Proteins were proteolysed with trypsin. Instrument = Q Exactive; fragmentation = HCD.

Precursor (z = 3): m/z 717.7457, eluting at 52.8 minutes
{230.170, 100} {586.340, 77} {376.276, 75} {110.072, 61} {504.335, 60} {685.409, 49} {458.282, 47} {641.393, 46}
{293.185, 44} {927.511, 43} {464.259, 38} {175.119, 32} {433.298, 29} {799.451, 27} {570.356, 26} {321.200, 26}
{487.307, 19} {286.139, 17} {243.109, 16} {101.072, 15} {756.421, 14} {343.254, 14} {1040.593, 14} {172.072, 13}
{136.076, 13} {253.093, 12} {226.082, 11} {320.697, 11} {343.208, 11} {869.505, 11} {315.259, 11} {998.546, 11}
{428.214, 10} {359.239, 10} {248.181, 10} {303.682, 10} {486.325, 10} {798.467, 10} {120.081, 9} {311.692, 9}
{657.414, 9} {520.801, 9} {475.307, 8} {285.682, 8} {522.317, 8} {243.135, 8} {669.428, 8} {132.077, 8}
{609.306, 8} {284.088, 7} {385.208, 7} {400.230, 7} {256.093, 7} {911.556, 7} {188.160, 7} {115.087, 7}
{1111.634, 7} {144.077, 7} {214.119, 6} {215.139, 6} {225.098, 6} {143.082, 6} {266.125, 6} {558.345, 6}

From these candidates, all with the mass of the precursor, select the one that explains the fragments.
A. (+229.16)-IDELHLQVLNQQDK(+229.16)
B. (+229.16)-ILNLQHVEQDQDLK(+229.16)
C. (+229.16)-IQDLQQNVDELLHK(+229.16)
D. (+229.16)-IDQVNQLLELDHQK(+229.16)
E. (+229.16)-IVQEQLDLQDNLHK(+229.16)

Answer: D ((+229.16)-IDQVNQLLELDHQK(+229.16)).

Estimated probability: 0.99
Marked peaks: 376.28 -> y1 +K(+229.16), 504.34 -> y2 +Q, 641.39 -> y3 +H, 321.20 -> y3 2+, 756.42 -> y4 +D, 869.51 -> y5 +L, 998.55 -> y6 +E, 1111.63 -> y7 +L, 343.25 -> b1 +(+229.16)-I, 458.28 -> b2 +D, 586.34 -> b3 +Q, 685.41 -> b4 +V, 799.45 -> b5 +N, 927.51 -> b6 +Q, 1040.59 -> b7 +L, 486.33 -> y2-H2O, 487.31 -> y2-NH3, 315.26 -> a1, 558.35 -> a3, 657.41 -> a4, 214.12 -> internal-VN, 215.14 -> internal-LE-CO, 225.10 -> internal-DH-CO, 243.11 -> internal-NQ, 243.14 -> internal-LE, 253.09 -> internal-DH, 266.13 -> internal-HQ, 101.07 -> imm Q, 110.07 -> imm H, 230.17 -> cleaved tag